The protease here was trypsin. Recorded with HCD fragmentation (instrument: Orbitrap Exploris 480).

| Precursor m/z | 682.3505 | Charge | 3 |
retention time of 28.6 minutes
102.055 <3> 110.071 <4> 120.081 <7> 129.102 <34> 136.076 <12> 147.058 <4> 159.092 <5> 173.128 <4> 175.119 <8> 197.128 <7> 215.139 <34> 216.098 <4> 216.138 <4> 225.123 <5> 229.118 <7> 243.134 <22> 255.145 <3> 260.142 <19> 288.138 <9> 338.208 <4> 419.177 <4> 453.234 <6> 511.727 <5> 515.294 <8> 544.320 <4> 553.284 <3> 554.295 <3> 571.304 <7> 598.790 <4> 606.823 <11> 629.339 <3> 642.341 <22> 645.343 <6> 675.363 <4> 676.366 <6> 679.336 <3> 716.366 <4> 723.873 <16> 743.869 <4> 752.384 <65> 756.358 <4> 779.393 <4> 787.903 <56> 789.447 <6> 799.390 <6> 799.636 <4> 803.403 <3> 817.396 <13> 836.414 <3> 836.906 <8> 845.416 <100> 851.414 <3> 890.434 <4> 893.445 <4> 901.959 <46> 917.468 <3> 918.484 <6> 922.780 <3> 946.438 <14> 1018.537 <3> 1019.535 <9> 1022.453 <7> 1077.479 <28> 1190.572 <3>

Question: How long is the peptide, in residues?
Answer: 18 residues in total.

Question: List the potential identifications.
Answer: ELIDAGYAAGHYRVWAPR, secure

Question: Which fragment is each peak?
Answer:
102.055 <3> [a1] 110.071 <4> [immonium H] 120.081 <7> [?] 129.102 <34> [?] 136.076 <12> [immonium Y] 147.058 <4> [?] 159.092 <5> [immonium W] 173.128 <4> [?] 175.119 <8> [y1] 197.128 <7> [?] 215.139 <34> [a2] 216.098 <4> [?] 216.138 <4> [?] 225.123 <5> [b2-18] 229.118 <7> [internal ID] 243.134 <22> [b2] 255.145 <3> [y2-17] 260.142 <19> [?] 288.138 <9> [?] 338.208 <4> [b3-18] 419.177 <4> [?] 453.234 <6> [b4-18] 511.727 <5> [?] 515.294 <8> [?] 544.320 <4> [?] 553.284 <3> [?] 554.295 <3> [?] 571.304 <7> [y9^2+] 598.790 <4> [?] 606.823 <11> [y10^2+] 629.339 <3> [?] 642.341 <22> [y11^2+] 645.343 <6> [?] 675.363 <4> [?] 676.366 <6> [?] 679.336 <3> [?] 716.366 <4> [?] 723.873 <16> [y12^2+] 743.869 <4> [y13-17^2+] 752.384 <65> [y13^2+] 756.358 <4> [?] 779.393 <4> [y14-17^2+] 787.903 <56> [y14^2+] 789.447 <6> [?] 799.390 <6> [?] 799.636 <4> [?] 803.403 <3> [?] 817.396 <13> [?] 836.414 <3> [y15-18^2+] 836.906 <8> [y15-17^2+] 845.416 <100> [y15^2+] 851.414 <3> [?] 890.434 <4> [?] 893.445 <4> [y16-17^2+] 901.959 <46> [y16^2+] 917.468 <3> [?] 918.484 <6> [?] 922.780 <3> [?] 946.438 <14> [?] 1018.537 <3> [?] 1019.535 <9> [?] 1022.453 <7> [?] 1077.479 <28> [?] 1190.572 <3> [?]

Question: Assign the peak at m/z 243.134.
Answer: The peak at m/z 243.134 is b2: the first 2 residues (EL), charge 1+.

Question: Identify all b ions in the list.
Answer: b2.